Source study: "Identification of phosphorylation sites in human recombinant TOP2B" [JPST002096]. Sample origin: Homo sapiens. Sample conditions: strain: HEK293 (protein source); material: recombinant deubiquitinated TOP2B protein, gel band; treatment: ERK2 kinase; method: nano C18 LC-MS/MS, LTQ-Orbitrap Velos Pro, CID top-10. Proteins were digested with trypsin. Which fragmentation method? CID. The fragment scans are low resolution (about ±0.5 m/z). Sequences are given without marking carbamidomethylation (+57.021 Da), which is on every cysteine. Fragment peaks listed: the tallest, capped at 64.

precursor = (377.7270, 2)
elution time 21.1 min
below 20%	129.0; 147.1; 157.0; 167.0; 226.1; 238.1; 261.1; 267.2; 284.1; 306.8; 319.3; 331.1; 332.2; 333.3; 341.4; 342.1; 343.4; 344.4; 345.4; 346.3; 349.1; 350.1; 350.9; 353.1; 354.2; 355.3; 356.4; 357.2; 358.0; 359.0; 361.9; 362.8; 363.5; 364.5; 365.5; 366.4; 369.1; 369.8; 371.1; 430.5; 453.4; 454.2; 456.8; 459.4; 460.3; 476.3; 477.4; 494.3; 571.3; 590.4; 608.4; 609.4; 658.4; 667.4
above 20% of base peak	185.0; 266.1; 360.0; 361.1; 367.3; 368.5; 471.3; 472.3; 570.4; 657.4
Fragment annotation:
y1 +K 147.1
y2 +N 261.1
y4 +PI 471.3
y5 +V 570.4
y6 +S 657.4
b2 +PS 185.0
b3 +V 284.1
b5 +PI 494.3
b6 +N 608.4
b2-H2O 167.0
b3-H2O 266.1
b5-H2O 476.3
a2 157.0
y4 isotope 472.3
y5 isotope 571.3
y6 isotope 658.4
Likeliest peptide: PSVPINK
Confidence: high
Alternatives: none
Elemental formula: C34H59N9O10 | Theoretical neutral mass: 753.4385 Da | Mass error: +1.3 ppm | Explained intensity: 50% | Backbone bonds with an ion: 5 of 6 | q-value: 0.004 | Protein: DNA topoisomerase 2-beta (TOP2B, Q02880) | Species: Homo sapiens | Precursor neutral mass: 753.439 Da | Specificity: one end was not made by the enzyme | Stretches of unproven order: P4-I5